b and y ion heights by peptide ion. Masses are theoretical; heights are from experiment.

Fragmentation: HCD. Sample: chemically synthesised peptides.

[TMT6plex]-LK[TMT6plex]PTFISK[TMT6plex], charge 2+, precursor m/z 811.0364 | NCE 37
[1278.819, 12] y7
[1158.765, 16] b6
[1045.681, 14] b5
[921.561, 100] y6
[898.613, 9] b4
[723.460, 14] y4
[700.512, 73] b2
[639.913, 22] y7(2+)
[463.308, 41] y2
[376.276, 70] y1
[343.254, 32] b1

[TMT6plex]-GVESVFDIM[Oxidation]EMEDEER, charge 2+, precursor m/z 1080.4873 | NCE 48
[1076.583, 7] b8
[963.498, 75] b7
[848.472, 9] b6
[701.403, 32] b5
[677.274, 7] y5
[602.335, 74] b4
[548.231, 14] y4
[515.303, 72] b3
[433.204, 56] y3
[386.260, 40] b2
[304.162, 49] y2
[287.192, 81] b1
[175.119, 100] y1

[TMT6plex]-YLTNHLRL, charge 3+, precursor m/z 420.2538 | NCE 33
[866.521, 4] y7
[753.437, 11] y6
[721.408, 32] b4
[652.389, 32] y5
[607.365, 34] b3
[564.330, 4] b7(2+)
[538.346, 45] y4
[506.318, 70] b2
[486.279, 4] b6(2+)
[433.764, 4] y7(2+)
[429.737, 6] b5(2+)
[401.287, 79] y3
[393.234, 100] b1
[377.222, 40] y6(2+)
[326.698, 9] y5(2+)
[288.203, 53] y2
[269.677, 53] y4(2+)
[132.102, 8] y1

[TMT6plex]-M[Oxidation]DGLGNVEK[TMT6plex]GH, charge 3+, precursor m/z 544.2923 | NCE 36
[1254.664, 4] y10
[1082.616, 1] y8
[1061.513, 5] b8
[969.531, 12] y7
[932.471, 8] b7
[912.510, 6] y6
[833.402, 66] b6
[798.467, 20] y5
[738.400, 38] b10(2+)
[719.360, 34] b5
[709.889, 28] b9(2+)
[699.399, 87] y4
[662.338, 32] b4
[627.836, 6] y10(2+)
[570.356, 72] y3
[549.254, 46] b3
[541.811, 2] y8(2+)
[492.233, 17] b2
[456.759, 11] y6(2+)
[399.737, 32] y5(2+)
[377.206, 7] b1
[350.203, 23] y4(2+)
[285.682, 29] y3(2+)
[213.098, 60] y2
[156.077, 100] y1

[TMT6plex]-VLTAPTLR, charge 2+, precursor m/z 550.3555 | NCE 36
[925.592, 14] b7
[812.508, 47] b6
[771.472, 84] y7
[711.460, 4] b5
[658.388, 37] y6
[614.407, 100] b4
[557.341, 16] y5
[543.370, 46] b3
[486.303, 15] y4
[442.323, 32] b2
[329.239, 60] b1
[288.203, 8] y2
[175.119, 88] y1

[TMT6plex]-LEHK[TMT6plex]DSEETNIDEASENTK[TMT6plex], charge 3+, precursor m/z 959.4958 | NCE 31
[1267.617, 15] y18(2+)
[1251.106, 13] b18(2+)
[1235.632, 16] y9
[1203.095, 14] y17(2+)
[1143.561, 18] b16(2+)
[1134.566, 11] y16(2+)
[1122.548, 66] y8
[1035.523, 53] b14(2+)
[1007.521, 58] y7
[1000.005, 54] b13(2+)
[935.483, 100] b12(2+)
[878.478, 77] y6
[877.970, 62] b11(2+)
[821.428, 81] b10(2+)
[807.441, 57] y5
[764.406, 21] b9(2+)
[720.409, 25] y4
[713.883, 31] b8(2+)
[649.361, 24] b7(2+)
[591.366, 30] y3
[541.324, 79] b5(2+)
[483.810, 9] b4(2+)
[477.323, 17] y2
[472.297, 23] b2
[376.276, 26] y1
[343.254, 17] b1

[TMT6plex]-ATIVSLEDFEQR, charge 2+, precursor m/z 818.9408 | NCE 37
[1336.674, 23] y11
[1334.704, 11] b10
[1235.627, 14] y10
[1205.661, 7] b9
[1122.543, 27] y9
[1058.593, 50] b8
[1023.474, 30] y8
[943.566, 14] b7
[936.442, 8] y7
[823.358, 7] y6
[814.524, 12] b6
[701.440, 34] b5
[694.315, 22] y5
[614.407, 49] b4
[579.289, 100] y4
[515.339, 51] b3
[432.220, 5] y3
[402.255, 53] b2
[303.178, 64] y2
[301.207, 40] b1
[175.119, 37] y1

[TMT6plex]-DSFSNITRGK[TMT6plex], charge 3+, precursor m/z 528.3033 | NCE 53
[893.457, 2] b6
[780.373, 31] b5
[666.330, 34] b4
[619.856, 2] y9(2+)
[579.298, 52] b3
[502.806, 2] y7(2+)
[433.297, 68] y2
[432.229, 100] b2
[376.276, 23] y1
[345.197, 84] b1
[295.203, 3] y3(2+)